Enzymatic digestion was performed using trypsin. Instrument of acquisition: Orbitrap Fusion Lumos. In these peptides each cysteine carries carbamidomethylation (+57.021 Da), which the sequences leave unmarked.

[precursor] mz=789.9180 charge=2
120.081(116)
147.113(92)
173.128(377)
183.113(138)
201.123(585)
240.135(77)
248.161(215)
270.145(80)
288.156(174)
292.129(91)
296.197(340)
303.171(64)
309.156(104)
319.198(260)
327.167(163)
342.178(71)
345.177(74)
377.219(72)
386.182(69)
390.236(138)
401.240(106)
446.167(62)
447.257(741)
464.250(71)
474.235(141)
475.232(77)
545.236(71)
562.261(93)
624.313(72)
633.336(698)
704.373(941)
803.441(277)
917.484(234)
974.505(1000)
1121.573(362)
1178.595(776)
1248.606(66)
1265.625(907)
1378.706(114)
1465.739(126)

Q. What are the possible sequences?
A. {"ISLSGFGNVAWGAATK": "99%"}

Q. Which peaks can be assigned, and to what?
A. 974.505 [y10] | 704.373 [y7] | 1265.625 [y13] | 1178.595 [y12] | 447.257 [y5] | 633.336 [y6] | 201.123 [b2] | 173.128 [a2] | 1121.573 [y11] | 296.197 [b3-H2O] | 803.441 [y8] | 319.198 [y3] | 917.484 [y9] | 248.161 [y2] | 288.156 [int SLS] | 183.113 [b2-H2O] | 390.236 [y4] | 1465.739 [y15] | 120.081 [imm F] | 1378.706 [y14] | 401.240 [b4] | 147.113 [y1] | 292.129 [int SGF] | 270.145 [int SLS-H2O] | 345.177 [int SLSG] | 624.313 [y13-H2O++] | 342.178 [int GNVA] | 386.182 [int AWGA] | 1248.606 [y13-NH3]

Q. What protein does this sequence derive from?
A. Glutamate dehydrogenase (CUB97_03070, A0A2M8M818), residues 232 to 247; the same sequence is also encoded elsewhere (other genes: 3).